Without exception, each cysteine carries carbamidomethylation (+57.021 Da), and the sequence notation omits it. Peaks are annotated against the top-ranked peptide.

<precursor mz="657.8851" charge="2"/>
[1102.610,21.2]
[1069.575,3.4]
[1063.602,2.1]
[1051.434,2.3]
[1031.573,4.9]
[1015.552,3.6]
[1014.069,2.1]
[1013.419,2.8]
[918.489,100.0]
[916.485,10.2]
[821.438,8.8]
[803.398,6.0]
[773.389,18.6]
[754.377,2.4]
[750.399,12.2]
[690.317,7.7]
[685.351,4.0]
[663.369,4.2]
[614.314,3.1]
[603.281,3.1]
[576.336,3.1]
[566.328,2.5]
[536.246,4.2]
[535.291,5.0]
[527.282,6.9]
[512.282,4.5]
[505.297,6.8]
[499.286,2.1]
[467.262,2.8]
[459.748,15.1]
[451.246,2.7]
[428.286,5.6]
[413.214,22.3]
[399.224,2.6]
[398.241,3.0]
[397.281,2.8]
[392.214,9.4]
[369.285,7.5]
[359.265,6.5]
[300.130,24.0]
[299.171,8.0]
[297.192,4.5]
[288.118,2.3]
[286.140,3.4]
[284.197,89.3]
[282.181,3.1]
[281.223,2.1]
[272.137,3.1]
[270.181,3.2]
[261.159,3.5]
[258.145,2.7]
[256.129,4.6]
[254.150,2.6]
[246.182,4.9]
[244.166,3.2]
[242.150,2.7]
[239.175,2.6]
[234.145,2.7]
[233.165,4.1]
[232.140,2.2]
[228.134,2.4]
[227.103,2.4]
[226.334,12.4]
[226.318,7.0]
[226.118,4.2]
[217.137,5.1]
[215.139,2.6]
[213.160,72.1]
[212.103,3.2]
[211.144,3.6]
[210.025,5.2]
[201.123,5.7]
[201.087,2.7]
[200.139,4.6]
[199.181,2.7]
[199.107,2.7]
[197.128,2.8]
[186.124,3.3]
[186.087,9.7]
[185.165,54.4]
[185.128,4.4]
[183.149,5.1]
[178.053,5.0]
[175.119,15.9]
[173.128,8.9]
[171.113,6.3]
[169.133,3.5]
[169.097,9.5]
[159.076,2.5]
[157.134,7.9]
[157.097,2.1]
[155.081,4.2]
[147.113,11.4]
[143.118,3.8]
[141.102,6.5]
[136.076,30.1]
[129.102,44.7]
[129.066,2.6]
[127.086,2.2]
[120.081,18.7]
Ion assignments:
- y1 +K, 147.113
- y2 +S, 234.145
- y4 +SA, 392.214
- y5 +L, 505.297
- y6 +A, 576.336
- y7 +S, 663.369
- y8 +S, 750.399
- y9 +A, 821.438
- y10 +P, 918.489
- y10(2+), 459.748
- y11 +L, 1031.573
- y12 +A, 1102.610
- b2 +IV, 213.160
- b3 +A, 284.197
- b4 +L, 397.281
- y1-H2O, 129.102
- a2, 185.165
- a4, 369.285
- internal-PA-CO, 141.102
- internal-VA-CO, 143.118
- internal-AL-CO, 157.134
- internal-AS, 159.076
- internal-PA, 169.097
- internal-VA, 171.113
- internal-LS-CO, 173.128
- internal-LP-CO, 183.149
- internal-AL, 185.128
- internal-LS, 201.123
- internal-LP, 211.144
- internal-PAS, 256.129
- internal-ALP, 282.181
- internal-PASSAL, 527.282
Leading candidate: IVALPASSALSASK
Reliability: almost certain, 99%
Modified residues: none | Error: +0.1 ppm | Protein's organism: Rattus norvegicus | Neutral mass: 1313.756 Da | Order taken from the database: I1-V2, S11-A12

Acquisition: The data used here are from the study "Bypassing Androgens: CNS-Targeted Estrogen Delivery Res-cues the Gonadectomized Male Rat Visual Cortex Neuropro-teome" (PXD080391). The sample analysed here came from Rattus norvegicus. Sample conditions: strain: Brown Norway; material: visual cortex. Proteins were digested with trypsin. Instrument: Orbitrap Exploris 480.